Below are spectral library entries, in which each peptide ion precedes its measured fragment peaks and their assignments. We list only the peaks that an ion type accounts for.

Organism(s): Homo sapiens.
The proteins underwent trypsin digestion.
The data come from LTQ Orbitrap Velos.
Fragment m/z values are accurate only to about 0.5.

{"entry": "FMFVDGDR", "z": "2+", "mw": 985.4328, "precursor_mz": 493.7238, "mz": [175.19,251.16,279.15,347.33,426.20,462.28,497.29,561.29,562.37,708.41,709.44], "ab": [0.04,0.35,0.28,0.10,0.19,0.30,0.06,0.37,0.12,1.00,0.31], "label": ["y1","a2","b2","y3","b3","y4","a4","y5","y5 M+1","y6","y6 M+1"]}
Probability: 0.99

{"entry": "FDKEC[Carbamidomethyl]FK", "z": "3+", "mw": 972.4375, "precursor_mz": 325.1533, "mz": [120.07,356.41,405.01,413.98,583.30,584.37], "ab": [0.21,0.17,0.12,1.00,0.05,0.01], "label": ["immonium F","y5 2+","y6-H2O 2+ or b6-H2O 2+","y6 2+","y4","y4 M+1"]}
Probability: 0.99